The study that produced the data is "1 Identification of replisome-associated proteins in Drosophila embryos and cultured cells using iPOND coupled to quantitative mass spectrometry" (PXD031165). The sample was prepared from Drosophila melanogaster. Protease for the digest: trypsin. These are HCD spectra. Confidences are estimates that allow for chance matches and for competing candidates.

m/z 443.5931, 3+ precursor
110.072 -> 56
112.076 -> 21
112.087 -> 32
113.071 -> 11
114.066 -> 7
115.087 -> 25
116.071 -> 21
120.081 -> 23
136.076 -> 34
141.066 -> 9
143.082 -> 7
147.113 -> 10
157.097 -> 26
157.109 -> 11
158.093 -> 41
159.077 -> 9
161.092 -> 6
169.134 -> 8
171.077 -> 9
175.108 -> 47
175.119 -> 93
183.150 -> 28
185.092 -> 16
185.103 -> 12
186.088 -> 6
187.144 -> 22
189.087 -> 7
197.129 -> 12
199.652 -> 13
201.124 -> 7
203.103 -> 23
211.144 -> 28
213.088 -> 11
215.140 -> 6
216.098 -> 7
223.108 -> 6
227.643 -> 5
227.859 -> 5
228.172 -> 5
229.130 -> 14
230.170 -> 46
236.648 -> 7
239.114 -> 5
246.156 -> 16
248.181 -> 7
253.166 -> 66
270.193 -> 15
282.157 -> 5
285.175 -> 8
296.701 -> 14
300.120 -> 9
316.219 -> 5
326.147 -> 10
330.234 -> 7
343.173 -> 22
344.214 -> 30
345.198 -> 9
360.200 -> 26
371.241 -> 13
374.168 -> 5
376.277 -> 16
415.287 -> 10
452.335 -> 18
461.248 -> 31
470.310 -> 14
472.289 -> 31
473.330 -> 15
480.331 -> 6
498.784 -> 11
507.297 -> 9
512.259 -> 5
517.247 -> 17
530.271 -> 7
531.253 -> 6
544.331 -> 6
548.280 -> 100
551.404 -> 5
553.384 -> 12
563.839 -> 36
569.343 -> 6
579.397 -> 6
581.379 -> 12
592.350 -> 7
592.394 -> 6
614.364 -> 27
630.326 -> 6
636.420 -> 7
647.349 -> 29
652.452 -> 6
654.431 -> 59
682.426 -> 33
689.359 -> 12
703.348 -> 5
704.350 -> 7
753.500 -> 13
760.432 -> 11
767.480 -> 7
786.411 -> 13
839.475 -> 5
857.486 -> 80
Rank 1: TTLRPLVSTNAR [0.99]
Calculated monoisotopic mass: 1327.7572 Da
Backbone bonds with an ion: 11 of 11
Source protein: 205 kDa microtubule-associated protein (Map205, P23226)
Taxon: Drosophila melanogaster
Neutral mass: 1327.757 Da
Explained peaks: 112.087 imm(R-NH3), 157.109 y1-H2O+, 158.093 y1-NH3+, 161.092 int ST-CO, 171.077 int ST-H2O, 175.108 a2+, 175.119 y1+, 183.150 int PL-CO, 185.092 b2-H2O+, 186.088 int NA, 187.144 int TL-CO, 189.087 int ST, 197.129 int TL-H2O, 203.103 b2+, 211.144 int PL, 215.140 int TL, 216.098 int TN, 227.643 b4-H2O++, 229.130 y2-NH3+, 236.648 b4++, 246.156 y2+, 270.193 int LR, 285.175 b5++, 343.173 y3-NH3+, 360.200 y3+, 371.241 int TLR, 374.168 int STNA, 461.248 y4+, 472.289 b4+, 480.331 int LRPL, 498.784 y9-NH3++, 507.297 y9++, 530.271 y5-H2O+, 531.253 y5-NH3+, 548.280 y5+, 563.839 y10++, 569.343 b5+, 614.364 y11++, 630.326 y6-NH3+, 647.349 y6+, 654.431 a6+, 682.426 b6+, 760.432 y7+, 839.475 y8-H2O+, 857.486 y8+